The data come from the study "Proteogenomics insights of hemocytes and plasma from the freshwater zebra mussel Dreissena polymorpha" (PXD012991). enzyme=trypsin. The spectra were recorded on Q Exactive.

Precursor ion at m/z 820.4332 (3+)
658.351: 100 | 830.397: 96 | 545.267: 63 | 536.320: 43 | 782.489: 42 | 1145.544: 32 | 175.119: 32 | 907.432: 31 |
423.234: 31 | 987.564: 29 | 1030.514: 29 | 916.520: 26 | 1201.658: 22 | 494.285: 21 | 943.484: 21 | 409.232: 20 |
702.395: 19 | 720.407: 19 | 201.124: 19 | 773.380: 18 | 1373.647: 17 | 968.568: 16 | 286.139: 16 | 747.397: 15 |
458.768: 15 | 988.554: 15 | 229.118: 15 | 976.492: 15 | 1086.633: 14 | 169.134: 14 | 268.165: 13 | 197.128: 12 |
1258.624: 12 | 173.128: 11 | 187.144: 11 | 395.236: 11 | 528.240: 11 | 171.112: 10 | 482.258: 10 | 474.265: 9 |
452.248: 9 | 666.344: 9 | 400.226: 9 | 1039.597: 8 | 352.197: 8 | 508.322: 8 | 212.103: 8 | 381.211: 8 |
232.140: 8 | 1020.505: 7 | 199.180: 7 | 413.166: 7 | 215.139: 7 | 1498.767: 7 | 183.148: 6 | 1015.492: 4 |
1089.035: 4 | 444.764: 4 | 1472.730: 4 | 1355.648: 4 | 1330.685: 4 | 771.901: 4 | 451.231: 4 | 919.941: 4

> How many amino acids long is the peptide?
It has 24 residues.

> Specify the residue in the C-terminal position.
Arginine [R].

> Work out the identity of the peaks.
175.119 is y1, 545.267 is y5, 658.351 is y6, 773.380 is y7, 830.397 is y8, 943.484 is y9, 1030.514 is y10, 1145.544 is y11, 1258.624 is y12, 1373.647 is y13, 1472.730 is y14, 215.139 is b2, 352.197 is b3, 423.234 is b4, 536.320 is b5, 720.407 is b7, 409.232 is b8++, 916.520 is b9, 458.768 is b9++, 987.564 is b10, 494.285 is b10++, 1086.633 is b11, 1201.658 is b12, 528.240 is y5-NH3, 1355.648 is y13-H2O, 197.128 is b2-H2O, 702.395 is b7-H2O, 400.226 is b8-H2O++, 187.144 is a2, 508.322 is a5, 171.112 is internal VA, 173.128 is internal SI-CO, 201.124 is internal SI, 229.118 is internal DL, 268.165 is internal PVA, 286.139 is internal AVD, 381.211 is internal PSPV, 452.248 is internal PSPVA, 482.258 is internal PVAVD

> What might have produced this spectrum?
LTHALPSPVAVDLDSIGDLPTGDR [99%]